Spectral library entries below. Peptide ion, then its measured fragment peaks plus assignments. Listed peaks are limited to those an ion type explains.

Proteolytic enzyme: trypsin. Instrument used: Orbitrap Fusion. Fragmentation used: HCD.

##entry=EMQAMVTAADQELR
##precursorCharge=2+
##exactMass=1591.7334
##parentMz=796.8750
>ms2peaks
{173.128, 0.223} [internal VT-CO]
{175.119, 0.278} [y1+]
{201.123, 0.242} [internal VT]
{216.098, 0.160} [internal DQ-CO]
{244.093, 0.352} [internal DQ]
{288.203, 0.203} [y2+]
{371.138, 0.670} [b3-H2O+]
{389.149, 0.258} [b3+]
{442.175, 0.457} [b4-H2O+]
{460.186, 0.215} [b4+]
{545.303, 0.277} [y4+]
{731.365, 0.316} [y6+]
{802.405, 0.363} [y7+]
{903.452, 1.000} [y8+]
{1002.520, 0.722} [y9+]
{1133.560, 0.520} [y10+]
{1204.598, 0.389} [y11+]
Probability correct: 0.99

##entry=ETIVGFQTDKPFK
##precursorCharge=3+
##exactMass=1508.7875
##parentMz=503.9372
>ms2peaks
{129.102, 0.491} [y1-H2O+]
{130.086, 0.247} [y1-NH3+]
{147.113, 0.414} [y1+]
{203.102, 0.219} [a2+]
{213.087, 0.263} [b2-H2O+]
{326.171, 0.232} [b3-H2O+]
{391.234, 0.578} [y3+]
{423.229, 0.231} [y7-H2O++]
{423.724, 0.256} [y7-NH3++]
{505.768, 0.191} [y8++]
{519.328, 0.269} [y4+]
{534.279, 1.000} [y9++]
{583.814, 0.568} [y10++]
{634.355, 0.193} [y5+]
{735.403, 0.653} [y6+]
{846.436, 0.292} [y7-NH3+]
{863.460, 0.356} [y7+]
{1067.549, 0.337} [y9+]
Probability correct: 0.99

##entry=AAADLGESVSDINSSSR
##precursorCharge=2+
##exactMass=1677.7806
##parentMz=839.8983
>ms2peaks
{143.081, 0.201} [b2+]
{175.119, 0.079} [y1+]
{214.119, 0.094} [b3+]
{258.108, 0.177} [internal AAD]
{300.156, 0.146} [internal ADL]
{329.146, 0.471} [b4+]
{349.183, 0.083} [y3+]
{371.193, 0.178} [internal AADL]
{414.235, 0.214} [a5+]
{436.215, 0.135} [y4+]
{442.231, 0.130} [b5+]
{550.258, 0.169} [y5+]
{663.341, 0.224} [y6+]
{778.370, 0.178} [y7+]
{865.401, 0.718} [y8+]
{964.471, 0.217} [y9+]
{1033.495, 0.073} [y10-H2O+]
{1051.501, 0.572} [y10+]
{1180.545, 0.261} [y11+]
{1219.555, 0.077} [y12-H2O+]
{1237.564, 1.000} [y12+]
{1350.647, 0.142} [y13+]
Probability correct: 0.99